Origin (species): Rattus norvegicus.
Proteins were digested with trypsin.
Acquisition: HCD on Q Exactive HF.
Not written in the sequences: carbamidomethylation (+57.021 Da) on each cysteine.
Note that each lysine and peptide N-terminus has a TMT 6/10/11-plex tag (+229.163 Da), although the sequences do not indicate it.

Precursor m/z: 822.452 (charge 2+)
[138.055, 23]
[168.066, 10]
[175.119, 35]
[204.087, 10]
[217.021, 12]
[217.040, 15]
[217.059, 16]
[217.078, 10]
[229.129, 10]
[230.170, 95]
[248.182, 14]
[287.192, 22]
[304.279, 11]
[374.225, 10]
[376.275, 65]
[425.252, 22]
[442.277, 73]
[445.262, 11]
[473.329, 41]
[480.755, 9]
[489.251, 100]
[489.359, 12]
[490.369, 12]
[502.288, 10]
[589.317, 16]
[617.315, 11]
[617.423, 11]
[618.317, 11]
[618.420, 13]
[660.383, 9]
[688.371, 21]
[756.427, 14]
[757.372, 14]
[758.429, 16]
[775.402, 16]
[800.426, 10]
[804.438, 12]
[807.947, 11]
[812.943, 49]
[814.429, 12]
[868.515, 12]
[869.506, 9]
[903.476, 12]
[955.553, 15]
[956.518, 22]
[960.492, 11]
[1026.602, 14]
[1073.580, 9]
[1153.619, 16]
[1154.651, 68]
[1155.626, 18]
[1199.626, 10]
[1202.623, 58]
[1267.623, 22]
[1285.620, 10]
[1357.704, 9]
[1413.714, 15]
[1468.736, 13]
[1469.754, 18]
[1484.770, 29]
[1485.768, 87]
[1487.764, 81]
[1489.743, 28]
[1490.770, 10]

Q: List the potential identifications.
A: GGTGSVSGAGLEPVAR
Chance of being right: 99%

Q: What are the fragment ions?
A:
  175.119 y1
  229.129 y2-NH3
  230.170 tag ion
  287.192 b1
  425.252 y4-NH3
  442.277 y4
  445.262 b3
  502.288 b4
  589.317 b5
  688.371 b6
  775.402 b7
  814.429 b8-H2O
  903.476 b9
  956.518 y10
  960.492 b10
  1073.580 b11
  1199.626 y13
  1202.623 b12
  1357.704 y15

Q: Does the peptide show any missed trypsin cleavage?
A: The peptide contains none.

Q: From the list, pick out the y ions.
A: y1, y4, y10, y13 and y15.

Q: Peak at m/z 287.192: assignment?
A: Ion b1 is the peak at m/z 287.192: the first residue (G), charge 1+.

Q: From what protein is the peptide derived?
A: Plakophilin-3 (Pkp3, D3ZJ50), residues 287 to 302 (shared; other genes: 1).